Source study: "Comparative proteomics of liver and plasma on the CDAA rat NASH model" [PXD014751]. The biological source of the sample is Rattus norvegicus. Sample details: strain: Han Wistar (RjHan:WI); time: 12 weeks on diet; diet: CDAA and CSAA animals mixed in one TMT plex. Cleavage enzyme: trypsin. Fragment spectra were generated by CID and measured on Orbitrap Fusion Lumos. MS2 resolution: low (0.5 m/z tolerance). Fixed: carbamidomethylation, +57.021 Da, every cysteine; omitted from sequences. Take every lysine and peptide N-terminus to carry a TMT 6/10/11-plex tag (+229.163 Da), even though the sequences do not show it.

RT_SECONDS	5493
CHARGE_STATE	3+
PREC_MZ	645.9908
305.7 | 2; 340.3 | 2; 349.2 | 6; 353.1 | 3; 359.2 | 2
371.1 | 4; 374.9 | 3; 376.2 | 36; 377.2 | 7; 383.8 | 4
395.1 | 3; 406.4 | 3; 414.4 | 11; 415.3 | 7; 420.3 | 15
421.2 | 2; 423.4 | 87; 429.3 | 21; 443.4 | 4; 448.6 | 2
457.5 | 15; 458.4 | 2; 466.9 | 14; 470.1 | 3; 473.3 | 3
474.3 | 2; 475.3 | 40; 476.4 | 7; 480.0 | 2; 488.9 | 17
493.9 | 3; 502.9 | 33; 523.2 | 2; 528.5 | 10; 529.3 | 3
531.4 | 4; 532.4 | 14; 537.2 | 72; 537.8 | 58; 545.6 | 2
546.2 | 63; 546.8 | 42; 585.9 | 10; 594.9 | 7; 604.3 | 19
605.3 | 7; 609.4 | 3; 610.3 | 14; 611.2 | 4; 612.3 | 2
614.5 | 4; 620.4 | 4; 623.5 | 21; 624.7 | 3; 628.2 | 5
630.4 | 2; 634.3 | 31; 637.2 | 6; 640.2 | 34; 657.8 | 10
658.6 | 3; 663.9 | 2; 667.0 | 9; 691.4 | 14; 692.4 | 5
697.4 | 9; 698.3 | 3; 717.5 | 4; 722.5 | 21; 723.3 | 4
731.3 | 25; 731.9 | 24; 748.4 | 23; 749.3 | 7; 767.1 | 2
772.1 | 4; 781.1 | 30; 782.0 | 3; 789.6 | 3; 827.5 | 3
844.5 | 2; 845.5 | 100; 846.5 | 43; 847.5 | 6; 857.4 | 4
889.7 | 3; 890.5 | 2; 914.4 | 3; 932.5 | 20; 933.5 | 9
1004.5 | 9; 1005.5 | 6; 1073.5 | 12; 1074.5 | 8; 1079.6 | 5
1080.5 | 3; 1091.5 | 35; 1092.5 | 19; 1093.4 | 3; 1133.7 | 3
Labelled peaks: {"y1": 376.2, "y2": 475.3, "y3": 604.3, "y4": 691.4, "y5": 748.4, "y6": 845.5, "y6^2+": 423.4, "y7": 932.5, "y7^2+": 466.9, "y8": 1079.6, "y9^2+": 620.4, "y10^2+": 663.9, "y11^3+": 488.9, "b2": 473.3, "b3": 610.3, "b4": 697.4, "b5": 857.4, "b5^2+": 429.3, "b6": 1004.5, "b6^2+": 502.9, "b7": 1091.5, "b7^2+": 546.2, "b9^2+": 623.5, "b10^2+": 667.0, "b11^2+": 731.3, "b12^2+": 781.1, "y6-H2O^2+": 414.4, "b7-H2O": 1073.5, "b7-H2O^2+": 537.2, "b8-H2O^2+": 585.9, "b10-H2O^2+": 657.8, "b11-H2O^2+": 722.5, "p-H2O^3+": 640.2, "y1 13C": 377.2, "y2 13C": 476.4, "y3 13C": 605.3, "b3 13C": 611.2, "y4 13C": 692.4, "b4 13C": 698.3, "y5 13C": 749.3, "y6 13C": 846.5, "y7 13C": 933.5, "b6 13C": 1005.5, "b7-H2O 13C": 1074.5, "y8 13C": 1080.5, "b7 13C": 1092.5}
Proposed sequence: ENHSCFSPGSEVK
Posterior probability: 0.99
Competing matches: none
Molecular formula: C77[13C]8H132N20[15N]2O27S
Calculated mass: 1934.9562 Da
Intensity explained: 73%
Backbone bonds with an ion: 11 of 12
Protein match: Galectin-2 (Lgals2, Q9Z144)
Location: 71-83
Precursor neutral mass: 1934.951 Da
Residues whose order the peaks leave open: E1-N2